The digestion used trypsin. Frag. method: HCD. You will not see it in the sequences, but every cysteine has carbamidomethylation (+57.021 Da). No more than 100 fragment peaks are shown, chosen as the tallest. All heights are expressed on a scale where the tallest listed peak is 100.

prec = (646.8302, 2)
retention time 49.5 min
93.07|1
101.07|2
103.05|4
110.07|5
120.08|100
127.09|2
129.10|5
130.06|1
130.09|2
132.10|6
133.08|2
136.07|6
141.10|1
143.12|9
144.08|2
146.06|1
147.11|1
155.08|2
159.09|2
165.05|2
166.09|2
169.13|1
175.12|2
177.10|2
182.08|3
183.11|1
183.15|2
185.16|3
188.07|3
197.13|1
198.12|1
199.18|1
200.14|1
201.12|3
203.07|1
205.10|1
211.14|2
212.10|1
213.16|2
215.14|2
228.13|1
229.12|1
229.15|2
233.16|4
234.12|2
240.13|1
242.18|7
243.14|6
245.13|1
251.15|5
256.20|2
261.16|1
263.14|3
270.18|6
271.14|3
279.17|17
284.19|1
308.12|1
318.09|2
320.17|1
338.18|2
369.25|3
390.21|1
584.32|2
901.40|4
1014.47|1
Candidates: {"LHSFVSDDIFL": "99%"}
Calculated monoisotopic mass: 1291.6449 Da
Precursor error: +0.8 ppm
Explained intensity: 56%
Cleavages seen: 6 of 10
Measured neutral mass: 1291.646 Da
Explained peaks:
132.10 y1 +L
279.17 y2 +F
251.15 b2 +LH
338.18 b3 +S
584.32 b5 +FV
901.40 b8 +SDD
1014.47 b9 +I
261.16 y2-H2O
320.17 b3-H2O
201.12 int(DI-CO)
203.07 int(SD)
229.12 int(DI)
318.09 int(SDD)
110.07 Imm-H
120.08 Imm-F